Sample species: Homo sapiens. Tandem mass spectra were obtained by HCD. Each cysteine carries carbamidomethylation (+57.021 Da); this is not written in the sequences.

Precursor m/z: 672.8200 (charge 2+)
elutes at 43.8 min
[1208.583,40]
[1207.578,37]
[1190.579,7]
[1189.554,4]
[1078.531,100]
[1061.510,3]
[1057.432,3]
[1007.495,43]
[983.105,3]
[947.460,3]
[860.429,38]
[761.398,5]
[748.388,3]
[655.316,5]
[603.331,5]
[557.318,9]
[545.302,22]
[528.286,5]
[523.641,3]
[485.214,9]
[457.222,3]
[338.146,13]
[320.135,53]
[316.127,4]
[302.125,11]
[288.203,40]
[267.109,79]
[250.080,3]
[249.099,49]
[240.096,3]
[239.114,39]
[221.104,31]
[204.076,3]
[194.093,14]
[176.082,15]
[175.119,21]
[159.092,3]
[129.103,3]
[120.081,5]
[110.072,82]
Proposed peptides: {"HEAFWEQELR": "99%"}
Modified residues: none | Molecular formula: C61H85N17O18 | Error: -0.3 ppm | Backbone bonds with an ion: 7 of 9 | Species: Homo sapiens
Fragment annotation:
ion	m/z
y1	175.119
y2	288.203
y4	545.302
y6	860.429
y7	1007.495
y8	1078.531
y9	1207.578
b2	267.109
b3	338.146
b4	485.214
b8	1057.432
y8-NH3	1061.510
y9-H2O	1189.554
b2-H2O	249.099
b3-H2O	320.135
a2	239.114
a4	457.222
WE internal	316.127
H immonium	110.072
F immonium	120.081
W immonium	159.092
y9 iso1	1208.583